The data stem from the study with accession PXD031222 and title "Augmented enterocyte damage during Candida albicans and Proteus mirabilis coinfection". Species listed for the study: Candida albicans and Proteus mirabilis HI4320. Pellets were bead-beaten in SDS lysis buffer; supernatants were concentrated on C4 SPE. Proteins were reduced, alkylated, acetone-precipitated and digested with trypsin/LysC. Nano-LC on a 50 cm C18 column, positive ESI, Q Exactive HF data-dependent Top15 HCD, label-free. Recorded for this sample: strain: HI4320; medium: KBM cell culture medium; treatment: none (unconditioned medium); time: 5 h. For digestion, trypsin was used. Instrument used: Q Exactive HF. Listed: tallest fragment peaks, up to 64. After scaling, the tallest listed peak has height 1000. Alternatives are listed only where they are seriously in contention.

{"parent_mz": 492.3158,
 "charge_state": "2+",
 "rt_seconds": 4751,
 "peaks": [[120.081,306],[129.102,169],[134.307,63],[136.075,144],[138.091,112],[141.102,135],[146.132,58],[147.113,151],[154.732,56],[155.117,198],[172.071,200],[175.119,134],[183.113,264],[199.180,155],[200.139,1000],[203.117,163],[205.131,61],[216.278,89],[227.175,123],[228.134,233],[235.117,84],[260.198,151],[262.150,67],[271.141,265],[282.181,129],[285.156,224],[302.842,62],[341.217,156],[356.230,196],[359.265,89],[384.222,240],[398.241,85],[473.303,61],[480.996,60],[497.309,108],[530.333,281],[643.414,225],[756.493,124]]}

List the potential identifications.
NLLIGNVIK
Posterior probability: 0.99

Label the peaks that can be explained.
200.139 a2, 530.333 y5, 271.141 GNV internal, 384.222 IGNV internal, 228.134 b2, 643.414 y6, 285.156 IGN internal, 129.102 y1-H2O, 341.217 b3, 147.113 y1, 260.198 y2, 756.493 y7, 359.265 y3, 398.241 LIGN internal, 473.303 y4

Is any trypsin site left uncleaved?
No missed sites.

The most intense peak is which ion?
The peak at m/z 200.139 is a2: the first 2 residues (NL), charge 1+, minus CO.